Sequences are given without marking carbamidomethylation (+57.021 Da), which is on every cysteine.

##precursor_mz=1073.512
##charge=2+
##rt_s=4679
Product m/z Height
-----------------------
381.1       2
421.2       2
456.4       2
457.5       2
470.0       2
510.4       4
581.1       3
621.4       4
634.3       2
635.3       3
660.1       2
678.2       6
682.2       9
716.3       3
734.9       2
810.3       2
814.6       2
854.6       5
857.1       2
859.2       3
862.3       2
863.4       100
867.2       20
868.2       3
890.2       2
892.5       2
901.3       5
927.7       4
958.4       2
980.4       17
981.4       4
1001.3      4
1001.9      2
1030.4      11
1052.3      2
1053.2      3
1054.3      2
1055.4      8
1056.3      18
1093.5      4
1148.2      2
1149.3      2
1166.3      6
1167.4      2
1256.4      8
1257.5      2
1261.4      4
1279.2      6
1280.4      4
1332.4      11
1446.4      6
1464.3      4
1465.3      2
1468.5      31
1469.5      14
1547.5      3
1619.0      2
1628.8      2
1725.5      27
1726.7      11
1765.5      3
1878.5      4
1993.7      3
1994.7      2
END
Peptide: GSFEPCPDYILGQTAEIDK(+6.02)
Match confidence: 99%
Formula: C88[13C]6H142N22O33S
Explained intensity: 76%
Backbone bonds with an ion: 15 of 18
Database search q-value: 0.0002
Protein: Leucine-rich repeat flightless-interacting protein 1 (Lrrfip1, Q3UZ39)
Residues: 376-394
Taxon: Mus musculus
Measured neutral mass: 2145.009 Da
Order taken from the database: G1-S2, P7-D8, A15-E16
Annotation:
  381.1 y3
  581.1 y5
  678.2 b6
  682.2 y6
  734.9 y13++
  810.3 y7
  863.4 y15++
  867.2 y8
  868.2 y8 13C
  890.2 b8
  927.7 y16++
  980.4 y9
  981.4 y9 13C
  1001.3 y17++
  1053.2 b9
  1054.3 b9 13C
  1093.5 y10
  1148.2 b10-H2O
  1166.3 b10
  1167.4 b10 13C
  1256.4 y11
  1257.5 y11 13C
  1261.4 b11-H2O
  1279.2 b11
  1280.4 b11 13C
  1446.4 b13-H2O
  1464.3 b13
  1465.3 b13 13C
  1468.5 y13
  1469.5 y13 13C
  1547.5 b14-H2O
  1628.8 y14
  1725.5 y15
  1726.7 y15 13C
  1765.5 b16
  1878.5 b17
  1993.7 b18
  1994.7 b18 13C

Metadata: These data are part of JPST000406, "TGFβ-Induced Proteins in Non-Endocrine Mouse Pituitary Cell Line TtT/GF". Sample: Mus musculus. Sample details: strain: TtT/GF; material: cultured cells; silac mix: vehicle (light) and SB431542 TGFβ receptor I inhibitor (heavy); fraction: fraction 1. Protease: trypsin. Measurements were performed with LTQ Orbitrap as the instrument. The fragment scans are low resolution (about ±0.5 m/z).